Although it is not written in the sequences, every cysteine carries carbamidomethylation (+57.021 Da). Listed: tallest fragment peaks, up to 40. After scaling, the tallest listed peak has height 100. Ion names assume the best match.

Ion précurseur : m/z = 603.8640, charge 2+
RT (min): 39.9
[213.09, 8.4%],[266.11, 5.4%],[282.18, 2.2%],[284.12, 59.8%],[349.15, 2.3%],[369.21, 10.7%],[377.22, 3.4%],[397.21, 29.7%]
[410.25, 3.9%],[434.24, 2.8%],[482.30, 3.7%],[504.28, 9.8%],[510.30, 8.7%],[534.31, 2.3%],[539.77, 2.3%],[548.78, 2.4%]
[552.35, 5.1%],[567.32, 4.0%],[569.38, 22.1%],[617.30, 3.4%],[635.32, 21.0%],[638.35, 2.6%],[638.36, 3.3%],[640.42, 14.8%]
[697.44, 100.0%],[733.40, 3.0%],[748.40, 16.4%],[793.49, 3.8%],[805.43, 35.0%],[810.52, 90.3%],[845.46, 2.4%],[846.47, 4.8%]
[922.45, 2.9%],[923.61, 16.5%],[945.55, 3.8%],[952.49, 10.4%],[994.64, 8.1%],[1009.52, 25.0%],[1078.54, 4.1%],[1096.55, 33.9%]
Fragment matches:
- b2, 213.09
- b3-H2O, 266.11
- PAI internal, 282.18
- b3, 284.12
- a4, 369.21
- b4, 397.21
- b5, 510.30
- y5-NH3, 552.35
- b6, 567.32
- y5, 569.38
- b7, 638.35
- y6, 640.42
- y7, 697.44
- y8-NH3, 793.49
- y8, 810.52
- y9, 923.61
- y10, 994.64
Peptide call: DPAIIGAPALIR
Confidence: 99%
Modifications: none
Elemental formula: C55H95N15O15
Calculated mass: 1205.7132 Da
Precursor mass error: +0.2 ppm
Matched intensity: 66%
Bonds covered: 6 of 11
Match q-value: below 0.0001
Protein's organism: Caulobacter vibrioides
Precursor neutral mass: 1205.713 Da

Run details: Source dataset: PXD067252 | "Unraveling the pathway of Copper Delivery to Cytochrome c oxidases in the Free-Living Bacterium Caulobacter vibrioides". Taxonomy: Caulobacter vibrioides NA1000. Sample conditions: strain: NA1000; material: whole cells. The proteins underwent trypsin digestion. Instrument used: timsTOF Pro.